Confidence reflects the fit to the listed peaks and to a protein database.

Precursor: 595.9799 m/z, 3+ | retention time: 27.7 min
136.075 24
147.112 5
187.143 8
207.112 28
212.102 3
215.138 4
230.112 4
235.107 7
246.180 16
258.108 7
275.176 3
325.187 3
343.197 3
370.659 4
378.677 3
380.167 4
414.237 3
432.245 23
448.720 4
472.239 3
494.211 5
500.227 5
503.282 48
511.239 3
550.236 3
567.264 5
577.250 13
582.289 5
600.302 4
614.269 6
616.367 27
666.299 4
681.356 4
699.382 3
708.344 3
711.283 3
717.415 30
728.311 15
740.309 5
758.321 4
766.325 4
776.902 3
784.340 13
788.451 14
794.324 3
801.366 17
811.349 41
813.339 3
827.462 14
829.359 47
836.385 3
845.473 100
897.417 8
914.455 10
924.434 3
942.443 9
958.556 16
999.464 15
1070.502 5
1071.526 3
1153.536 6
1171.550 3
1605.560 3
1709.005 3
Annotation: y1 +K at 147.112 | y2 +V at 246.180 | b2 +AY at 235.107 | b5 +GAH at 500.227 | b6 +N at 614.269 | b7 +N at 728.311 | b8 +T at 829.359 | b9 +L at 942.443 | b10 +G at 999.464 | b11 +A at 1070.502 | b12 +T at 1171.550 | y4-NH3 at 414.237 | y9-NH3 at 827.462 | b7-NH3 at 711.283 | b8-H2O at 811.349 | b9-H2O at 924.434 | b12-H2O at 1153.536 | a2 at 207.112 | a8 at 801.366 | internal GAT-H2O at 212.102 | internal GAT at 230.112 | internal TLGA at 343.197 | internal GAHN at 380.167 | Y immonium at 136.075
Top candidate: AYGAHNNTLGATLAGQVK
Probability: 99%
Other contenders: none found
Mods: none | Molecular formula: C77H124N24O25 | Bond coverage: 11 of 17 | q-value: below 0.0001 | Species: Staphylococcus aureus | Residues whose order the peaks leave open: A1-Y2, G3-H5, L13-Q16

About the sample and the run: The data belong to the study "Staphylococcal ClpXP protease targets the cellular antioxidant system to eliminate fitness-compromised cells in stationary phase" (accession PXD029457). The specimen is from Staphylococcus aureus. Peptides were produced with trypsin as the protease. Recorded on Orbitrap Fusion Lumos.